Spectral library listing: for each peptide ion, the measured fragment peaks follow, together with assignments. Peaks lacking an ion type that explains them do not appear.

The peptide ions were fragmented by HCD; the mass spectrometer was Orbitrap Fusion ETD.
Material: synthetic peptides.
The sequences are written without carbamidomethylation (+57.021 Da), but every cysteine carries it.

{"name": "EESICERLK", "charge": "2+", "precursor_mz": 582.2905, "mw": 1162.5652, "mz_array": [102.055, 129.102, 130.086, 147.113, 173.129, 201.122, 231.098, 241.082, 259.093, 260.196, 328.113, 346.123, 353.190, 409.732, 416.298, 441.198, 444.240, 446.181, 453.247, 508.766, 517.769, 545.341, 573.285, 687.360, 688.349, 705.371, 818.455, 886.379, 888.459, 904.378, 905.489, 999.455, 1034.529], "intensity_array": [3, 3, 2, 6, 6, 2, 14, 9, 10, 2, 10, 6, 5, 5, 7, 4, 2, 2, 27, 4, 10, 10, 100, 4, 4, 46, 12, 3, 1, 3, 35, 3, 2], "annotation": ["a1+", "y1-H2O+", "y1-NH3+", "y1+", "int(SI-CO)", "int(SI)", "a2+", "b2-H2O+", "b2+", "y2+", "b3-H2O+", "b3+", "y5++", "y6++", "y3+", "b4-H2O+", "y7-H2O++", "int(CER)", "y7++", "y8-H2O++", "y8++", "y4+", "precursor-H2O++", "y5-H2O+", "y5-NH3+", "y5+", "y6+", "b7-H2O+", "y7-NH3+", "b7+", "y7+", "b8-H2O+", "y8+"]}
Confidence in the match: confident, 99%

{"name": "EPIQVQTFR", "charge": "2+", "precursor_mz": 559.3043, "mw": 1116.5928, "mz_array": [101.071, 175.119, 183.149, 199.108, 200.139, 209.092, 211.143, 227.103, 228.134, 242.150, 305.161, 322.186, 339.203, 341.219, 380.709, 389.715, 406.208, 423.235, 437.745, 446.255, 450.234, 468.247, 486.269, 494.783, 533.283, 534.268, 549.304, 550.299, 551.293, 632.351, 633.340, 650.362, 760.414, 761.394, 778.420, 874.476, 891.505], "intensity_array": [8, 13, 5, 8, 3, 30, 4, 4, 3, 33, 2, 18, 25, 1, 20, 5, 1, 43, 3, 5, 36, 1, 3, 12, 10, 9, 16, 4, 100, 1, 4, 98, 4, 37, 70, 7, 29], "annotation": ["imm Q", "y1+", "int(PI-CO)", "a2+", "int(QV-CO)", "b2-H2O+", "int(PI)", "b2+", "int(QV)", "int(IQ)", "y2-NH3+", "y2+", "int(PIQ)", "int(IQV)", "y6-H2O++", "y6++", "y3-NH3+", "y3+", "y7-NH3++", "y7++", "b4-H2O+", "b4+", "y8-NH3++", "y8++", "y4-H2O+", "y4-NH3+", "b5-H2O+", "precursor-H2O++", "y4+", "y5-H2O+", "y5-NH3+", "y5+", "y6-H2O+", "y6-NH3+", "y6+", "y7-NH3+", "y7+"]}
Confidence in the match: confident, 99%

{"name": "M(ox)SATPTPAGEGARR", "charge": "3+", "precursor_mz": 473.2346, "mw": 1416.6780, "mz_array": [171.076, 171.113, 175.118, 199.107, 207.080, 217.063, 226.118, 230.144, 235.074, 242.113, 288.102, 306.111, 389.149, 398.211, 398.705, 407.159, 407.219, 451.901, 457.744, 497.267, 497.761, 506.270, 548.284, 556.794, 583.307, 592.312, 626.823, 627.324, 635.828, 636.330, 796.406, 813.435], "intensity_array": [5, 9, 9, 9, 12, 3, 2, 2, 24, 6, 2, 7, 5, 2, 5, 4, 38, 7, 12, 8, 6, 100, 2, 44, 7, 37, 6, 7, 23, 23, 5, 6], "annotation": ["b2-CH4SO+", "int(TP-CO)", "y1+", "int(TP)", "a2+", "b2-H2O+", "int(PAG)", "y4++", "b2+", "b3-CH4SO+", "b3-H2O+", "b3+", "b4-H2O+", "y8-H2O++", "y8-NH3++", "b4+", "y8++", "precursor-CH4SO+++", "y9++", "y10-H2O++", "y10-NH3++", "y10++", "y11-NH3++", "y11++", "y12-H2O++", "y12++", "y13-H2O++", "y13-H2O++ isotope", "y13++", "y13++ isotope", "y8-NH3+", "y8+"]}
Confidence in the match: confident, 99%

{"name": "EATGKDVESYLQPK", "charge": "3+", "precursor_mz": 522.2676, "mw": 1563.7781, "mz_array": [101.071, 102.055, 129.102, 136.076, 147.113, 173.092, 183.076, 186.124, 201.087, 223.108, 226.155, 242.148, 244.165, 251.103, 284.123, 287.172, 301.152, 324.688, 354.213, 355.197, 364.186, 372.224, 402.199, 469.242, 485.308, 492.239, 584.267, 603.823, 623.333, 632.331, 648.371, 673.849, 682.856, 683.340, 718.376, 735.404, 812.377, 846.438, 864.448, 899.411, 963.509, 1078.541], "intensity_array": [6, 39, 27, 53, 7, 23, 17, 10, 9, 26, 14, 8, 100, 14, 13, 5, 5, 8, 15, 23, 9, 27, 6, 5, 61, 5, 52, 5, 9, 13, 41, 7, 31, 78, 13, 91, 16, 12, 20, 9, 5, 12], "annotation": ["imm Q", "a1+", "y1-H2O+", "imm Y", "y1+", "a2+", "b2-H2O+", "int(GK)", "b2+", "int(SY-CO)", "y2-H2O+", "int(LQ)", "y2+", "int(SY)", "b3-H2O+", "int(TGK)", "int(GKD)", "y5++", "y3-H2O+", "y3-NH3+", "int(SYL)", "y3+", "int(TGKD)", "b5-H2O+", "y4+", "int(SYLQ)", "b6-H2O+", "y10++", "y11-H2O++", "y11++", "y5+", "y12-H2O++", "y12++", "b7-H2O+", "y13++", "y6+", "b8-H2O+", "y7-H2O+", "y7+", "b9-H2O+", "y8+", "y9+"]}
Confidence in the match: confident, 99%

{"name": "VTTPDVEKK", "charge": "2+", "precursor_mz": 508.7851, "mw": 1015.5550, "mz_array": [129.102, 130.086, 147.113, 173.129, 175.107, 183.113, 185.091, 201.123, 203.102, 213.087, 240.134, 258.145, 275.208, 284.160, 296.123, 312.157, 314.135, 349.199, 358.203, 399.721, 404.250, 408.727, 413.203, 441.197, 450.244, 459.252, 499.784, 503.320, 569.296, 618.346, 697.391, 715.399, 798.437, 816.446, 917.494], "intensity_array": [10, 4, 9, 30, 2, 24, 4, 26, 5, 3, 5, 2, 15, 33, 2, 3, 2, 3, 27, 55, 4, 36, 3, 6, 2, 8, 6, 10, 7, 8, 3, 100, 3, 58, 27], "annotation": ["y1-H2O+", "y1-NH3+", "y1+", "a2+", "int(TT-CO)", "b2-H2O+", "int(PD-CO)", "b2+", "int(TT)", "int(PD)", "int(EK-H2O)", "int(EK)", "y2+", "b3-H2O+", "int(TPD-H2O)", "int(PDV)", "int(TPD)", "y6-H2O++", "y6++", "y7-H2O++", "y3+", "y7++", "int(TPDV)", "int(PDVE)", "y8-H2O++", "y8++", "precursor-H2O++", "y4+", "int(PDVEK)", "y5+", "y6-H2O+", "y6+", "y7-H2O+", "y7+", "y8+"]}
Confidence in the match: confident, 99%